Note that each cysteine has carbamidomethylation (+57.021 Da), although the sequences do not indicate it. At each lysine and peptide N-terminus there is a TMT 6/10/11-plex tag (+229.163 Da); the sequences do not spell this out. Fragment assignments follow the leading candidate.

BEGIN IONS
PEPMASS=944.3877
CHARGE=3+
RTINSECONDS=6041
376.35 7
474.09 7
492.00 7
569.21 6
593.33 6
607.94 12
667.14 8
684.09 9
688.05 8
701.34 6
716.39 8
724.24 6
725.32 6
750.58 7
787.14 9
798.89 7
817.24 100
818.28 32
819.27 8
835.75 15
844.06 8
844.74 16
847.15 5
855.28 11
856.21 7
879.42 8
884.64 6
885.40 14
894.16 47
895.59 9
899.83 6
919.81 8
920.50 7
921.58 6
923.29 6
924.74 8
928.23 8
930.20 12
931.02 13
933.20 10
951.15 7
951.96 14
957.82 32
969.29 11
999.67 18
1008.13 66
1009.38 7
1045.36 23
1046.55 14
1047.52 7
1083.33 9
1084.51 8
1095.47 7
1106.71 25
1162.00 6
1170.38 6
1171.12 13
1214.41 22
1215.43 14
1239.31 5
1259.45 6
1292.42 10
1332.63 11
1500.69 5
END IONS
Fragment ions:
492.00  y5
817.24  y8
930.20  y9
1045.36  y10
1259.45  y12
593.33  b3
724.24  b4
855.28  b5
969.29  b6
1083.33  b7
1214.41  b8
787.14  b12++
844.74  b13++
894.16  b14++
1008.13  b16++
1170.38  b19++
1292.42  b22++
474.09  y5-H2O
835.75  b13-H2O++ or b13-NH3++
818.28  y8 13C
856.21  b5 13C
1046.55  y10 13C
1215.43  b8 13C
First choice: FSEMMNNMGGDEDVDLPEVDGADD
Assignment confidence: very likely
Other possibilities: none in contention
Mods: only the fixed ones
Monoisotopic mass: 2830.1458 Da
Precursor error: -1.6 ppm
Backbone bonds with an ion: 13 of 23
Protein's organism: Homo sapiens
Precursor neutral mass: 2830.141 Da
Residues whose order the peaks leave open: F1-E3, G9-E12, P17-V19, D20-A22

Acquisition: Sample: Homo sapiens. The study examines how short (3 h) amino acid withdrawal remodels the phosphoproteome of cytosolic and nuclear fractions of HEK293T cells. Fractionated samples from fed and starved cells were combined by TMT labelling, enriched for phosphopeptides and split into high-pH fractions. Experimental condition: strain: HEK293T; material: cells; extract: phosphopeptide enrichment (Fe-NTA); fraction: 5. The peptides result from digestion with trypsin. The spectra come from Orbitrap Fusion Lumos, and fragmentation was by CID. Fragment m/z values are accurate only to about 0.5.